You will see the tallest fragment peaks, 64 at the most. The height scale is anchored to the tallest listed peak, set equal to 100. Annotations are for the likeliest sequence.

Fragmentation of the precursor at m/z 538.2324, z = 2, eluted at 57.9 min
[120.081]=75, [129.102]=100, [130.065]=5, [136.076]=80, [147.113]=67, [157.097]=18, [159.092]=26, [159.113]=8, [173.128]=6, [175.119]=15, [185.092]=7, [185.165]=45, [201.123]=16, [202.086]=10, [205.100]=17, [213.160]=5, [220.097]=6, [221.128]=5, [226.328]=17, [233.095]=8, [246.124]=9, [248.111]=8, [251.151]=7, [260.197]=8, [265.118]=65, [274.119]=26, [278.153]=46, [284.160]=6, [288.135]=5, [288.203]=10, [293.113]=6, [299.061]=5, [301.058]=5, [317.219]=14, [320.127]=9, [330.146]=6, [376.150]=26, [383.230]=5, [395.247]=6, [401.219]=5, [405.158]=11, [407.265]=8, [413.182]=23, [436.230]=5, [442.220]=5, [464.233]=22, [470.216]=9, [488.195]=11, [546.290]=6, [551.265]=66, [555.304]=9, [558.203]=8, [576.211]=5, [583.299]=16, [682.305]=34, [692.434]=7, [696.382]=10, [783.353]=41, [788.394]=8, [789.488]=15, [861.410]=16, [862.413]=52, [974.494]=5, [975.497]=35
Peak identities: 129.102 is y1-H2O; 136.076 is immonium Y; 147.113 is y1; 159.092 is immonium W; 265.118 is a2; 278.153 is y2; 293.113 is b2; 320.127 is TMS internal; 376.150 is b3-H2O; 405.158 is MSW internal; 464.233 is y3; 551.265 is y4; 682.305 is y5; 783.353 is y6
Peptide: EYTMSWMK, 99%
Calculated monoisotopic mass: 1074.4514 Da; Share of listed intensity explained: 48%; Cleavages seen: 6 of 7; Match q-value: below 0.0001; Taxon: Rattus norvegicus; Measured neutral mass: 1074.450 Da; Stretches of unproven order: E1-Y2
Likely interfering peptide: FGQHLIKPSVVFLK, charge 3, m/z 538.32; its peaks: 260.197 is y2; 407.265 is y3; 470.216 is b4; 583.299 is b5; 692.434 is y6; 696.382 is b6; 789.488 is y7

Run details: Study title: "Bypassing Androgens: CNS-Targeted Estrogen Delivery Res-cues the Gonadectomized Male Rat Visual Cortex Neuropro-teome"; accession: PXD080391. The sample was obtained from Rattus norvegicus. Experimental condition: strain: Brown Norway; material: visual cortex. Digestion was done with trypsin. What were the spectra measured on? Orbitrap Exploris 480.